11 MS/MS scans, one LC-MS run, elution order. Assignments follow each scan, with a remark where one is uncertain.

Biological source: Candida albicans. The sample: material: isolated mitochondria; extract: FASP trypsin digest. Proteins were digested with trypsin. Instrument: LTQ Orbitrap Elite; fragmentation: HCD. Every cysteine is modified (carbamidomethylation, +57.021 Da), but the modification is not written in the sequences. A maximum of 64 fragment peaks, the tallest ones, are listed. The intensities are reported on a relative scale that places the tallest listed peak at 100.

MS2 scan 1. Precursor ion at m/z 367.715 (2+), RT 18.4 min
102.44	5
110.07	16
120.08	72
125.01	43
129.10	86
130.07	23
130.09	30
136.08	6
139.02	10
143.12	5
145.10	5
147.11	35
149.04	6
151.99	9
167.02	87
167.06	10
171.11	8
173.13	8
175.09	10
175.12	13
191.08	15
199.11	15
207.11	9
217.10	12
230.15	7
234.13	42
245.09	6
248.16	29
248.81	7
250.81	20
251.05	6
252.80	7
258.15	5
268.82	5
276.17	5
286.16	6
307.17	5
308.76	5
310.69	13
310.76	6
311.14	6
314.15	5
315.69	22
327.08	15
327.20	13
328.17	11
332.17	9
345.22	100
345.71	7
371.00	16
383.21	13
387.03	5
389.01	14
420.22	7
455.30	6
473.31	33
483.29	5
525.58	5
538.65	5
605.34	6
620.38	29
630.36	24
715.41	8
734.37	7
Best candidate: unidentified
Observed mass: 733.415 Da

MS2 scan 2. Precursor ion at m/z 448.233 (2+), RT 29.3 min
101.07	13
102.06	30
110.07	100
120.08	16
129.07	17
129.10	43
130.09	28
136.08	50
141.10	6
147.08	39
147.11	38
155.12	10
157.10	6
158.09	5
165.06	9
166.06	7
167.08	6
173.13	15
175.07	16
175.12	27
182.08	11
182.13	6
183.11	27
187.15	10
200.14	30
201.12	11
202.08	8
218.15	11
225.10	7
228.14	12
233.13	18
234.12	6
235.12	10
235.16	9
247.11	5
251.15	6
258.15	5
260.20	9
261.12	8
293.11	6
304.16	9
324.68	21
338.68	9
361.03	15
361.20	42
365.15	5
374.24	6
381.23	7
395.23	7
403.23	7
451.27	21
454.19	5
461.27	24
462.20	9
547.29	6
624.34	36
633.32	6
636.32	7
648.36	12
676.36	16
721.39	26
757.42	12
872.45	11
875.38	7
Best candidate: SSPYSNLK (confidence 98%)
Molecular formula: C39H62N10O14; Observed mass: 894.451 Da
Fragment assignments: imm. Y at 136.08, y1-H2O+ at 129.10, y6++ at 361.20, a2+ at 147.08, y1+ at 147.11, y5+ at 624.34, y1-NH3+ at 130.09, y6+ at 721.39, y4+ at 461.27, b2+ at 175.07, internal PYSN at 462.20, y2+ at 260.20, y3+ at 374.24, internal YSN at 365.15

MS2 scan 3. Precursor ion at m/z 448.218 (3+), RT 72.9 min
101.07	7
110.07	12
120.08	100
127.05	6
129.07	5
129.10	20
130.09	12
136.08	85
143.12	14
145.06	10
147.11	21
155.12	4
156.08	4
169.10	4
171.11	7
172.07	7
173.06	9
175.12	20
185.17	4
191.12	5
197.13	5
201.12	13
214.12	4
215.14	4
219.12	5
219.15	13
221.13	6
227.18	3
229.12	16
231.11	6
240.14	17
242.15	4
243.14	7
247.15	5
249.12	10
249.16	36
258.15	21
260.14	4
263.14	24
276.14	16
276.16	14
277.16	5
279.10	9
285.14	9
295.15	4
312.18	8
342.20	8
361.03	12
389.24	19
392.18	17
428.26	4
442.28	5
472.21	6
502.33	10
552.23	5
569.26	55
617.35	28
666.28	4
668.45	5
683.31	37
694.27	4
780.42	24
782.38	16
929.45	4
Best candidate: not identified
Observed mass: 1341.632 Da
Several fragments fit a peptide of similar m/z: LYDILEK, charge 2, m/z 447.25; its peaks: y1+ at 147.11, y3+ at 389.24, b3+ at 392.18, y4+ at 502.33, y5+ at 617.35, y6+ at 780.42

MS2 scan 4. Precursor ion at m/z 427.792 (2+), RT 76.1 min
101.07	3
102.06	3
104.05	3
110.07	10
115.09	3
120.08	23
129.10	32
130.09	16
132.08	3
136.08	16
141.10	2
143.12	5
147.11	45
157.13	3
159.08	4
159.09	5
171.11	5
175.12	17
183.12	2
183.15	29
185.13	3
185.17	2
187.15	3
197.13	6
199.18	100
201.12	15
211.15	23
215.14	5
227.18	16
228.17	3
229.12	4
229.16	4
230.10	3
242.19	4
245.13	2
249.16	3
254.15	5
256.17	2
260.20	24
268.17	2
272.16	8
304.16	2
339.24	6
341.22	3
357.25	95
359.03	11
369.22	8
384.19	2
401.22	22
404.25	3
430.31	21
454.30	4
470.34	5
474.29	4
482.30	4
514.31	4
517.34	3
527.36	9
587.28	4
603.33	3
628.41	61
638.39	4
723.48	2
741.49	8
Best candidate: LITGLPLK (confidence 99%)
Molecular formula: C41H75N9O10; Observed mass: 853.569 Da
Fragment assignments: a2+ at 199.18, y3+ at 357.25, y6+ at 628.41, y1+ at 147.11, y1-H2O+ at 129.10, internal LP-CO at 183.15, y2+ at 260.20, internal LP at 211.15, y1-NH3+ at 130.09, b2+ at 227.18, y5+ at 527.36, internal TGLP at 369.22, y7+ at 741.49, internal ITG at 272.16, y3-H2O+ at 339.24, internal IT-H2O at 197.13, internal IT at 215.14, internal GL at 171.11, internal GL-CO at 143.12, y4+ at 470.34, internal ITG-H2O at 254.15, y2-H2O+ at 242.19, internal TG at 159.08, internal IT-CO at 187.15, y7-H2O+ at 723.48, internal GLP at 268.17

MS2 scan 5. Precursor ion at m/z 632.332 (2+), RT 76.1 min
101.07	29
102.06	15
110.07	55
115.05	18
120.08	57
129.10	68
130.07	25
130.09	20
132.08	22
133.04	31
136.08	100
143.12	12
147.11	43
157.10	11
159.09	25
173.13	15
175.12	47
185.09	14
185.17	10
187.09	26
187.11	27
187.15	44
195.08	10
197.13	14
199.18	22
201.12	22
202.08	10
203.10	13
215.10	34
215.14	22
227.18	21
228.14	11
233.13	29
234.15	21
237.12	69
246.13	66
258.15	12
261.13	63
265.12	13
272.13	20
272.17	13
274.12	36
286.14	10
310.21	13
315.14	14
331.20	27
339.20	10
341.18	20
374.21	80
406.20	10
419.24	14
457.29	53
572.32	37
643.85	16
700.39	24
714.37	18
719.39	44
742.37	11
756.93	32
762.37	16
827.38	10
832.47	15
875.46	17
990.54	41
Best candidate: no peptide assigned
Observed mass: 1262.649 Da

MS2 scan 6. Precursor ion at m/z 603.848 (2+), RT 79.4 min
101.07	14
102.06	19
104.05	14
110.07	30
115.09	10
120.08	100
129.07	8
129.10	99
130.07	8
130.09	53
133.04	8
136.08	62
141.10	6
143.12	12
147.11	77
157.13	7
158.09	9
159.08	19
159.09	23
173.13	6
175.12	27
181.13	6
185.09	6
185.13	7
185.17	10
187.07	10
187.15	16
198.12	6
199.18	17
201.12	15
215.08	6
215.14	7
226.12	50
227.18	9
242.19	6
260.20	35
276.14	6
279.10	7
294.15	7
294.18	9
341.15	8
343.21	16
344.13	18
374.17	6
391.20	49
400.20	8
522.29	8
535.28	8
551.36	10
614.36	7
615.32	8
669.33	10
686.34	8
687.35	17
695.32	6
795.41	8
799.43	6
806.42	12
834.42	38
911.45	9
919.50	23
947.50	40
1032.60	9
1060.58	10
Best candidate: RQDLSSFLIK (confidence 85%)
Molecular formula: C54H91N15O16; Observed mass: 1205.681 Da
Fragment assignments: imm. F at 120.08, y1-H2O+ at 129.10, y1+ at 147.11, y1-NH3+ at 130.09, b8+ at 947.50, b7+ at 834.42, y2+ at 260.20, a8+ at 919.50, b6+ at 687.35, imm. Q at 101.07, a7+ at 806.42, b6-H2O+ at 669.33, b9+ at 1060.58, a9+ at 1032.60, b3+ at 400.20, y2-H2O+ at 242.19

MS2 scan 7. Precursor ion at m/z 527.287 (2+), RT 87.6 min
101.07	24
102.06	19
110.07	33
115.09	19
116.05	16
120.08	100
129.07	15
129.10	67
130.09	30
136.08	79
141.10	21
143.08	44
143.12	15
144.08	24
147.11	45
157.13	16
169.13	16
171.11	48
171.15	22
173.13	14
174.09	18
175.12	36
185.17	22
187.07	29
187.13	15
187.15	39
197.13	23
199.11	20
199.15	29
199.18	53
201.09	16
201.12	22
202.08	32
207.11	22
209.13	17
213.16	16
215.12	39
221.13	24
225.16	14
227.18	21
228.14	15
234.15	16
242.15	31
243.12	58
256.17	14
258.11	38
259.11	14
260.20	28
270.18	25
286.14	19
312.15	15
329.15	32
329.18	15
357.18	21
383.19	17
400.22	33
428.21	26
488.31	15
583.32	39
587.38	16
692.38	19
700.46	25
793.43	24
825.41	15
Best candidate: SFPAYLIDK (confidence 25%); QLSITNYSK (confidence 5%)
Observed mass: 1052.559 Da
Fragment assignments for the first candidate: imm. F at 120.08, imm. Y at 136.08, y1-H2O+ at 129.10, y1+ at 147.11, y1-NH3+ at 130.09, a2+ at 207.11, y4+ at 488.31

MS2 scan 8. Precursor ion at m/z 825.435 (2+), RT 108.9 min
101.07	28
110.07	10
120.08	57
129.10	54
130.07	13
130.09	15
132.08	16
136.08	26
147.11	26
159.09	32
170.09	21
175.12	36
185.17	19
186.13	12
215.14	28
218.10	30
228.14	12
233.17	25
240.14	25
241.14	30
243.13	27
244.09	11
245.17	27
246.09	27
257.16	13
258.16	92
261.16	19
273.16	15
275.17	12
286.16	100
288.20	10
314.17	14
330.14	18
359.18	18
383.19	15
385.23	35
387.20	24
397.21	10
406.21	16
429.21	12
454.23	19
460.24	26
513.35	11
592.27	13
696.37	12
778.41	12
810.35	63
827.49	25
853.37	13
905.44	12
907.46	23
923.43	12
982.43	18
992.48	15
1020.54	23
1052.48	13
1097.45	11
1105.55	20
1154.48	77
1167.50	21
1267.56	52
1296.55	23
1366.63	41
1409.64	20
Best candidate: no confident match
Observed mass: 1648.855 Da

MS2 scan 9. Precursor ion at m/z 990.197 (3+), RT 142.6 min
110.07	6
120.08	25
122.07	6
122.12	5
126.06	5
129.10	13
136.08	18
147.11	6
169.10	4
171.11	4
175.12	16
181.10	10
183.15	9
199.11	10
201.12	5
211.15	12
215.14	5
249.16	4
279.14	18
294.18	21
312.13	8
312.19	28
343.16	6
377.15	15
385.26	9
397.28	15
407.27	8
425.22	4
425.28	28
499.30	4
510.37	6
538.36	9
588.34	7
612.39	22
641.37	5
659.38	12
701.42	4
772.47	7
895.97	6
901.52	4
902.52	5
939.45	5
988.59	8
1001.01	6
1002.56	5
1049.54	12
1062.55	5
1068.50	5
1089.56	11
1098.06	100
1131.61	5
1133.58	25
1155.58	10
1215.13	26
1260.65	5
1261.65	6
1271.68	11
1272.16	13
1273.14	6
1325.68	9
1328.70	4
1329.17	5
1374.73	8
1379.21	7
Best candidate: unidentified
Observed mass: 2967.569 Da

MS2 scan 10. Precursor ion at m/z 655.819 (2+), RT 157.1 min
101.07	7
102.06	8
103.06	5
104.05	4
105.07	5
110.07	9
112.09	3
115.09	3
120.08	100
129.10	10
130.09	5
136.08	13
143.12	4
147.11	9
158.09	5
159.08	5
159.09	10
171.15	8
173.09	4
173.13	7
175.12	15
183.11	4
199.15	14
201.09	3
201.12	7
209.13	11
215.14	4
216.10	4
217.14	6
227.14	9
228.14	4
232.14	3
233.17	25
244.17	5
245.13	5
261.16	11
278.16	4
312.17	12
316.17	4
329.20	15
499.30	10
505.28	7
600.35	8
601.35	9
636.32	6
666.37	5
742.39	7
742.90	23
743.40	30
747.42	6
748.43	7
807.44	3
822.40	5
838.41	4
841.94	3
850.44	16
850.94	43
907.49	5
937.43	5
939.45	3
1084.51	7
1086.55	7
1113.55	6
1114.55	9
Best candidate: unidentified
Observed mass: 1309.623 Da

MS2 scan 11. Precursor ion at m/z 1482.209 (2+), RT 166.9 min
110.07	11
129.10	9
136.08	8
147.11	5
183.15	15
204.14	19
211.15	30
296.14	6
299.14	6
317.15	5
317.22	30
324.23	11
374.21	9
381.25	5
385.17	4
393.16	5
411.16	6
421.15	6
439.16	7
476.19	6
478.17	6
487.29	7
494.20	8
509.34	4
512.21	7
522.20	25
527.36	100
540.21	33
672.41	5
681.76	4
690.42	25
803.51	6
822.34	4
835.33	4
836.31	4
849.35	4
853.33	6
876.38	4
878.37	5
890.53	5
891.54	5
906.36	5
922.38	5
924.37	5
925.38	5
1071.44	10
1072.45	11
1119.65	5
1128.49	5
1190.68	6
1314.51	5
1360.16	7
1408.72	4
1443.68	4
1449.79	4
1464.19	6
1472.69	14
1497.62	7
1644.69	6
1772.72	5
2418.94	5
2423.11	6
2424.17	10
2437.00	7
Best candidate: no reliable match
Observed mass: 2962.403 Da